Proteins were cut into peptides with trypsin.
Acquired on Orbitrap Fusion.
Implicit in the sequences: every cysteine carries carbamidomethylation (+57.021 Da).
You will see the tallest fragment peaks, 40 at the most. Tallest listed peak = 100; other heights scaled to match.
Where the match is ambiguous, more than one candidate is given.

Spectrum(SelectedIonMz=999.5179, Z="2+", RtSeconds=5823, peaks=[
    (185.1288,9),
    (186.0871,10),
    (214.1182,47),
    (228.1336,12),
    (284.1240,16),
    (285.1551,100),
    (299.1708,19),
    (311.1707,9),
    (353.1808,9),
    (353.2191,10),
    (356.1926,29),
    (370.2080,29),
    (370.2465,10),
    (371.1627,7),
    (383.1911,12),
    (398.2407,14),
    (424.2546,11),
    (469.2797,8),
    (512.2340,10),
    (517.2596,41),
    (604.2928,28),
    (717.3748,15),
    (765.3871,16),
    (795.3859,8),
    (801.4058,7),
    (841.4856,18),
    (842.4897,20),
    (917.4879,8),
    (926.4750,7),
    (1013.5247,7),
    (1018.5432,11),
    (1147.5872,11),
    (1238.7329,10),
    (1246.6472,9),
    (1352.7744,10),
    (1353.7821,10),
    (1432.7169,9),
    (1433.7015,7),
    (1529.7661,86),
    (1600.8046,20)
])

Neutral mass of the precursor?
Mass (neutral) 1997.021 Da, computed as (m/z − 1.00728) × 2.

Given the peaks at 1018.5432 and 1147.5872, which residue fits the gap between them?
That is a gap of 129.0440, so it matches glutamate (E) (residue mass 129.0426).

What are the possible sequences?
1) VNAIAPGEVETSILSPGTDK, probability 99%

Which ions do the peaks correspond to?
y(5) 517.2596
y(6) 604.2928
y(7) 717.3748
y(9) 917.4879
y(10) 1018.5432
y(11) 1147.5872
y(12) 1246.6472
y(14) 1432.7169
y(15) 1529.7661
y(15)(2+) 765.3871
y(16) 1600.8046
b(2) 214.1182
b(3) 285.1551
b(4) 398.2407
b(5) 469.2797
a(4) 370.2465
internal-AI 185.1288
internal-NA 186.0871
internal-PGE 284.1240
internal-NAI 299.1708
internal-AIAP 353.2191
internal-NAIA 370.2080
internal-PGEV 383.1911
internal-PGEVE 512.2340